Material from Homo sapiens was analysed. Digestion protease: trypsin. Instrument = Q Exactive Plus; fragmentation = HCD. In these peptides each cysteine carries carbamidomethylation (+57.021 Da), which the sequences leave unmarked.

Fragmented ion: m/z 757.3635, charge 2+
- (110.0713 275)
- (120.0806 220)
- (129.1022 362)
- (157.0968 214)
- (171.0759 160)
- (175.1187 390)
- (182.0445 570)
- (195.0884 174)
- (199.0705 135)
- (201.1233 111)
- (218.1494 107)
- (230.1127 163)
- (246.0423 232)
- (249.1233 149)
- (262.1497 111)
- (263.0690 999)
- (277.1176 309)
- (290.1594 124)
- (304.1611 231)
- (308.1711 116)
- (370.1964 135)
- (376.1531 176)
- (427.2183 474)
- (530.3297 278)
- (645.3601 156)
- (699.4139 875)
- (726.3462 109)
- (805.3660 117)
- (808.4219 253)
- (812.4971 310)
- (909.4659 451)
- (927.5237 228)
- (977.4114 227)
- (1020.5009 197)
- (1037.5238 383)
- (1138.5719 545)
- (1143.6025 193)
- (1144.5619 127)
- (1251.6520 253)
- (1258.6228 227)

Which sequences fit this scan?
DM[+15.9949]LTQTYDLIER - confident, 99%

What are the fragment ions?
175.1187,y1
199.0705,b2-CH4SO
263.0690,b2
304.1611,y2
376.1531,b3
530.3297,y4
645.3601,y5
805.3660,b7-CH4SO
808.4219,y6
909.4659,y7
1020.5009,y8-NH3
1037.5238,y8
1138.5719,y9
1251.6520,y10

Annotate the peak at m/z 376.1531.
The signal at m/z 376.1531 corresponds to b3, namely the first 3 residues (DML), charge 1+.

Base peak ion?
m/z 263.0690, ion b2, the first 2 residues (DM), charge 1+.

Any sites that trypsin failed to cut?
Missed cleavages: none.